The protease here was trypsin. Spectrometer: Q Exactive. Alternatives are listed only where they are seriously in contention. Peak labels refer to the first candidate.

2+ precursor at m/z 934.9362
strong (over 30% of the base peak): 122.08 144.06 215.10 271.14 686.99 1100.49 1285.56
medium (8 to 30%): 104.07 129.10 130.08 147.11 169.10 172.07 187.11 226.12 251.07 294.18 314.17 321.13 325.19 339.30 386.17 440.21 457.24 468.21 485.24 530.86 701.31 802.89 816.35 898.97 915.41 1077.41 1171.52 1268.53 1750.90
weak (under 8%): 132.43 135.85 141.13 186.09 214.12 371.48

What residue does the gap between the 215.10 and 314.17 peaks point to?
The two peaks differ by 99.07; this matches valine (V), residue mass 99.07.

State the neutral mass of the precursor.
Computed: 1867.858 Da. Method: (m/z − 1.00728) × 2.

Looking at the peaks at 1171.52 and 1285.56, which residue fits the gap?
The spacing comes out at 114.04. That corresponds to asparagine (N), residue mass 114.04.

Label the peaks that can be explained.
- y_9, 1100.49
- y_11, 1285.56
- b_2, 215.10
- internal VNG, 271.14
- b_5, 485.24
- y_10, 1171.52
- b_3, 314.17
- y_7, 915.41
- y_2, 294.18
- y_5, 701.31
- y_6, 816.35
- y_1-H2O, 129.10
- a_2, 187.11
- y_11-NH3, 1268.53
- y_3, 457.24
- b_5-NH3, 468.21
- internal DVNG, 386.17
- internal NG, 172.07
- y_1, 147.11
- y_1-NH3, 130.08
- internal VN, 214.12
- internal NA, 186.09

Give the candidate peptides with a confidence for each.
1. VDVNGVNAGQVDDEYFK [0.99]

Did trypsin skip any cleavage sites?
Count: 0.

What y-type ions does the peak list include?
y1, y2, y3, y5, y6, y7, y9, y10 and y11.

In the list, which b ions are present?
b2, b3 and b5.